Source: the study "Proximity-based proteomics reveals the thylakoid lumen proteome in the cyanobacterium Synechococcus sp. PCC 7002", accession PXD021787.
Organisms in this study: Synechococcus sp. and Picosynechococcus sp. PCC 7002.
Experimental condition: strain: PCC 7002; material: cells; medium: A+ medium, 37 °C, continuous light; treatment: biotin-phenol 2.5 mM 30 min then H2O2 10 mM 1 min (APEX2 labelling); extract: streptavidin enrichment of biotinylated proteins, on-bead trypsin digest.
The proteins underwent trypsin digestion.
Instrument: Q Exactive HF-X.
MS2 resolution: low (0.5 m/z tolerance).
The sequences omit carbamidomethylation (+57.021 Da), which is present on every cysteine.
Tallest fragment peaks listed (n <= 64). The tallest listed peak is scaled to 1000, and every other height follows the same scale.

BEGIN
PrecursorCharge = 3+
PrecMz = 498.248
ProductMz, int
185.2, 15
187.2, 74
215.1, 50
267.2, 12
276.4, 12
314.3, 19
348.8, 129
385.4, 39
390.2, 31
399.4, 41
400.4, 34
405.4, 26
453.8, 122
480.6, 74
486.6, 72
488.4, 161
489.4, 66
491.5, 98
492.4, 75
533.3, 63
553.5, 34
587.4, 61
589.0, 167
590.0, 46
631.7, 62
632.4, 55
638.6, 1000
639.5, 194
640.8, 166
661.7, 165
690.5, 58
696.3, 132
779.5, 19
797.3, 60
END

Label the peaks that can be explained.
661.7	y11^2
696.3	y5
348.8	y5^2
453.8	y7^2
533.3	y4
587.4	b6
797.3	b8
399.4	b8^2
390.2	b8-H2O^2

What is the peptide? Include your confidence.
AVETGEPIYQETR
Estimated confidence: almost certain, 99%

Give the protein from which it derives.
Aspartyl/glutamyl-tRNA(Asn/Gln) amidotransferase subunit B (gatB, B1XKN8, Picosynechococcus sp.), residues 255 to 267.